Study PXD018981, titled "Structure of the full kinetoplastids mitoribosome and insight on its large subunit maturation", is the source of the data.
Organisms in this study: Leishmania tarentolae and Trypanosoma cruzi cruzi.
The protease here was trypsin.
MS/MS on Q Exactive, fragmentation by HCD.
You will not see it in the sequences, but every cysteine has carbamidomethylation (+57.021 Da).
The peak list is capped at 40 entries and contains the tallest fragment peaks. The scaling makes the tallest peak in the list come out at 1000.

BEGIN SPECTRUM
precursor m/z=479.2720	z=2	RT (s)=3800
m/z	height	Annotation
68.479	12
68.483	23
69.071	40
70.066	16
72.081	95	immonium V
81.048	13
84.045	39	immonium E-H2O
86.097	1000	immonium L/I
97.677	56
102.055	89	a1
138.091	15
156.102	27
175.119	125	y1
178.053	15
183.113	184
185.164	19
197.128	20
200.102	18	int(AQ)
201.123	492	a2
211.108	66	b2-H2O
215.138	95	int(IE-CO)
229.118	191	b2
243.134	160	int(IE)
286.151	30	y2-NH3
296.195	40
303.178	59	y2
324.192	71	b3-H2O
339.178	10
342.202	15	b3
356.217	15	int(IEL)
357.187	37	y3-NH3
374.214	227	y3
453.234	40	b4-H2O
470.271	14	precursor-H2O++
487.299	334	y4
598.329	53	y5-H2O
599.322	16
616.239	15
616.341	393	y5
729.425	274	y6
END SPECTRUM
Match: EVIELAQR
Estimated confidence: near certain, 99%
Mods: none | Molecular formula: C41H72N12O14 | Monoisotopic mass: 956.5291 Da | Error: +0.4 ppm | Intensity explained: 88% | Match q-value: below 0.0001 | Protein match: Translation initiation factor IF-2, chloroplastic (LtaPh_2211900, A0A640KHR1) | Residues whose order the peaks leave open: E1-V2